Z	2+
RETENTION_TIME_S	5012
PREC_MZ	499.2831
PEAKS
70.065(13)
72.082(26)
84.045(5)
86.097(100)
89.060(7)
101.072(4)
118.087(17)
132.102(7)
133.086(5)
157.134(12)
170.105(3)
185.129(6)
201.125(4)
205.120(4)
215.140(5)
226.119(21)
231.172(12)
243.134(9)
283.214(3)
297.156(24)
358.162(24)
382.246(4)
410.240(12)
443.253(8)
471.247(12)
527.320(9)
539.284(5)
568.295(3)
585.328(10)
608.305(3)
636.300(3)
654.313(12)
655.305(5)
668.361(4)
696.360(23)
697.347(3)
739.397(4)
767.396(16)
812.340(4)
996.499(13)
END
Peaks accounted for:
118.087 y1 +V
231.172 y2 +L
527.320 y5 +PQA
243.134 b2 +LE
358.162 b3 +D
471.247 b4 +I
568.295 b5 +P
696.360 b6 +Q
767.396 b7 +A
215.140 a2
443.253 a4
668.361 a6
739.397 a7
157.134 int AL-CO
185.129 int AL
226.119 int PQ
297.156 int PQA
410.240 int IPQA
70.065 imm(P)
72.082 imm(V)
84.045 imm(E-H2O)
86.097 imm(L/I)
101.072 imm(Q)
Best candidate: LEDIPQALV
Confidence: 0.99
Elemental formula: C45H76N10O15 | Monoisotopic mass: 996.5492 Da | Precursor error: +2.5 ppm | Intensity explained: 80% | Backbone bonds with an ion: 7 of 8 | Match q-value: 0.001 | Organism: Homo sapiens | Precursor neutral mass: 996.552 Da | Stretches of unproven order: L1-E2

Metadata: The sample derives from Homo sapiens. Conditions of this sample: extract: MHC class I immunoprecipitated peptides. No protease step here; the peptides were measured undigested. Instrument for these spectra: orbitrap.